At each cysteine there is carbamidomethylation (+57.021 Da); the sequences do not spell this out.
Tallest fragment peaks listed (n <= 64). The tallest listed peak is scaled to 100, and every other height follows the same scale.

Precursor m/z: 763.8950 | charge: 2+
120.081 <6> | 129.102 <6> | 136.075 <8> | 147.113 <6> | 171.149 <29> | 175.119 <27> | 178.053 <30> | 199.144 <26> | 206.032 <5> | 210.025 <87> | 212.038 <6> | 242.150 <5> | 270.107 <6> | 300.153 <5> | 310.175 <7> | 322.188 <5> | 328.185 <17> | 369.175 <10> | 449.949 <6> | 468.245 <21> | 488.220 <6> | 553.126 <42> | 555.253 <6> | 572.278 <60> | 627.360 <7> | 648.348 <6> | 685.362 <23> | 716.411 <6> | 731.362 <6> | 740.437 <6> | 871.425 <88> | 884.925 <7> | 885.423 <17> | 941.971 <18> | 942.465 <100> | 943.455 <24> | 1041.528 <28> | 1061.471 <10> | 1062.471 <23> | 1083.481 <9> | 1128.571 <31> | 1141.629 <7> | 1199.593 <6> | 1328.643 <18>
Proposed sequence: VVEASVAGELPGNER
Probability: 99%
Also possible: none in contention
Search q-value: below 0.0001; Measured neutral mass: 1525.775 Da; Stretches of unproven order: G8-E9, P11-E14
Interpreted peaks:
171.15 a(2)
175.12 y(1)
199.14 b(2)
300.15 internal-VEA
310.18 b(3)-18
328.19 b(3)
468.25 b(5)-18
555.25 y(5)-17
572.28 y(5)
685.36 y(6)
871.43 y(8)
942.47 y(9)
1041.53 y(10)
1128.57 y(11)
1199.59 y(12)
1328.64 y(13)

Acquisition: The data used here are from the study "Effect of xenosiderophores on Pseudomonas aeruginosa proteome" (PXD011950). The sample material stems from Pseudomonas aeruginosa PAO1. Sample conditions: strain: PAO1; material: cell lysate; medium: iron-starvation medium. Protease for the digest: trypsin. Spectra were acquired on Q Exactive.